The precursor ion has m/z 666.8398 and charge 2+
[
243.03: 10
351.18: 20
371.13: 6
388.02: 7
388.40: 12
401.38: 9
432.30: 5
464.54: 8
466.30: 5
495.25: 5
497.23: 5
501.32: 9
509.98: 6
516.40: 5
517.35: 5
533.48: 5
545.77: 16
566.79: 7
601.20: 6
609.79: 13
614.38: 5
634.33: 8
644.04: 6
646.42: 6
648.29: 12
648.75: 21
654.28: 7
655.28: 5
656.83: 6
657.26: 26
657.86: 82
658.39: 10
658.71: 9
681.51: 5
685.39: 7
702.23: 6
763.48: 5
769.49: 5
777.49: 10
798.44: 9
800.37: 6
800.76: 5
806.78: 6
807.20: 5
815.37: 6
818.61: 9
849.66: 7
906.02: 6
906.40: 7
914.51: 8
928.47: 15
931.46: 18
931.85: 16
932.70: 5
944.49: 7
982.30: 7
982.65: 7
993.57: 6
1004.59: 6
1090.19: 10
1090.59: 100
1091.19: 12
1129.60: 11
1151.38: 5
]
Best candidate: GGQPSELEALFGK
Chance of being right: 0.98
Mods: none; Calculated monoisotopic mass: 1331.6721 Da; Error: -5.3 ppm; Share of listed intensity explained: 44%; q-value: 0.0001
Peak assignments:
m/z 243.03: b3
m/z 351.18: y3
m/z 464.54: y4
m/z 517.35: y5-H2O
m/z 545.77: y10++
m/z 609.79: y11++
m/z 646.42: y6-H2O
m/z 657.86: parent-H2O++
m/z 777.49: y7
m/z 798.44: b8
m/z 906.40: y8
m/z 982.65: b10
m/z 993.57: y9
m/z 1090.59: y10
m/z 1129.60: b11

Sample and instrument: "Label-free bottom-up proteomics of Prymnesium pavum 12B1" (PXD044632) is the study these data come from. Species sampled: Prymnesium parvum. Proteins were proteolysed with trypsin. The measurements used Orbitrap Fusion as the mass spectrometer and CID for fragmentation. MS2 resolution: low (0.5 m/z tolerance).